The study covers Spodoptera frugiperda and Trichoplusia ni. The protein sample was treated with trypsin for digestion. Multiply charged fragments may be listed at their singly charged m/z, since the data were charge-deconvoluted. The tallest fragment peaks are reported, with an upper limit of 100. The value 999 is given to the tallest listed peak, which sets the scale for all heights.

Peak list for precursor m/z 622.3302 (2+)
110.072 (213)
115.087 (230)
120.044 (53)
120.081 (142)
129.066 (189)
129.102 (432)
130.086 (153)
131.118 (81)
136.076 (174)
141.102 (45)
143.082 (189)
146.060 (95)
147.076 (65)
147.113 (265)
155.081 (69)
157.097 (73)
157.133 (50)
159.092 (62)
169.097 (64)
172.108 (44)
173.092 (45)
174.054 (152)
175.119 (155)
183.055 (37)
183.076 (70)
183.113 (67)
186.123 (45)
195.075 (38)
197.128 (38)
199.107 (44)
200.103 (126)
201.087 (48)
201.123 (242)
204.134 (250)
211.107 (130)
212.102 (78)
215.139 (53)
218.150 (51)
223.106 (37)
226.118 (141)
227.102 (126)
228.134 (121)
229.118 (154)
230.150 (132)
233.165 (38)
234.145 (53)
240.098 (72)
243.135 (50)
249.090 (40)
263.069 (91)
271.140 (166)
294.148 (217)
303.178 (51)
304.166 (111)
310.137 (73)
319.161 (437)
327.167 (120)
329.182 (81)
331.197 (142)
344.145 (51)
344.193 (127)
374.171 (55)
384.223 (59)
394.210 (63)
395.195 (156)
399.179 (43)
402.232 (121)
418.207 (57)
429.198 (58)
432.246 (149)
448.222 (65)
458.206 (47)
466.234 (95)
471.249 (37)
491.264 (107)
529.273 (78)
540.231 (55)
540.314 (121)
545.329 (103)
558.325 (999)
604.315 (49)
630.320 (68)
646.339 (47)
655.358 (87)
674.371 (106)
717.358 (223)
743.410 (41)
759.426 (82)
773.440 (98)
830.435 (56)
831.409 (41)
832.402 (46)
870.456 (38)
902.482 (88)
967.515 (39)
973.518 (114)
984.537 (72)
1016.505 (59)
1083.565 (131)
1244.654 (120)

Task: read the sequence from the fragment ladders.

The precursor sits at m/z 622.3302 with charge 2+, so the neutral mass is 1242.646 Da.

y series, reading in from the C-terminus, initial value water plus a proton (19.018):
y1 147.113: +128.095 = K
y2 204.134: +57.021 = G
y3 319.161: +115.027 = possibly D
y4 432.246: +113.085 = L/I
y5 545.329: +113.083 = L/I
y6 674.371: +129.042 = E
y7 773.440: +99.069 = V
y8 902.482: +129.042 = E
y9 973.518: +71.036 = A
Whole peptide (MH+) minus the last y ion: 270.14 = tentatively N + R, order unknown

With a proton (1.007) as the starting point, the b ladder from the N-terminus reads:
b2 143.082: +142.075 = possibly A + A
b3 271.140: +128.058 = Q

From these steps alone: [142.075]QAEVELL[115.027]GK. L is written for L/I.

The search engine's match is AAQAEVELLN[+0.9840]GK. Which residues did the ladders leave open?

The gap of 142.075 is AA, calculated 142.074.
The gap of 115.027 is N[+0.9840], calculated 115.027.
Total: 1242.646 Da calculated, 1242.646 Da from the precursor.

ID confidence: 0.99
Ions assigned: a2 115.087, y1-H2O 129.102, y1-NH3 130.086, b2 143.082, y1 147.113, y2-H2O 186.123, y2 204.134, b3 271.140, y3 319.161, internal AEVE 429.198, y4 432.246, y5 545.329, y6 674.371, y7 773.440, y8 902.482, y9 973.518, y10-H2O 1083.565